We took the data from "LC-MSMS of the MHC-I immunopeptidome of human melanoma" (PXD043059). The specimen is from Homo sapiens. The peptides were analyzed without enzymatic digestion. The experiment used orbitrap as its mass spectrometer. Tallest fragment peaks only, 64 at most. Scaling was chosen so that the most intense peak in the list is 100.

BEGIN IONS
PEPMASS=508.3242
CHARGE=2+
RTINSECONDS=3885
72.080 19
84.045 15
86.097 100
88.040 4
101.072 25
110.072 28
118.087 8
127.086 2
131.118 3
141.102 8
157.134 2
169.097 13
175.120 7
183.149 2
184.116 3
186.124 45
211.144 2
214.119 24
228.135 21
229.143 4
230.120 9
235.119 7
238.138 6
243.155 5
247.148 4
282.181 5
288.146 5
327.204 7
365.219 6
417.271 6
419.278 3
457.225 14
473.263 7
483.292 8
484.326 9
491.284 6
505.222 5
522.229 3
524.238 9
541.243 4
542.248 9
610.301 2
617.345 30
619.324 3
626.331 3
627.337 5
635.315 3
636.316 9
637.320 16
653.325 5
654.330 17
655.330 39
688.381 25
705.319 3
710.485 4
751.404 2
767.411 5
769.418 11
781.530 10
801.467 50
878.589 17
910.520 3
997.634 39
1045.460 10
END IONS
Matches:
#1 HPALIPVLR (very high)
Elemental formula: C48H82N14O10; Intensity explained: 26%; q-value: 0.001; Measured neutral mass: 1014.634 Da
Assigned peaks: 72.080 (Imm-V), 86.097 (Imm-L/I), 110.072 (Imm-H), 175.120 (y1), 235.119 (b2), 282.181 (int. PAL), 288.146 (b3-18), 484.326 (y4), 781.530 (y7), 878.589 (y8)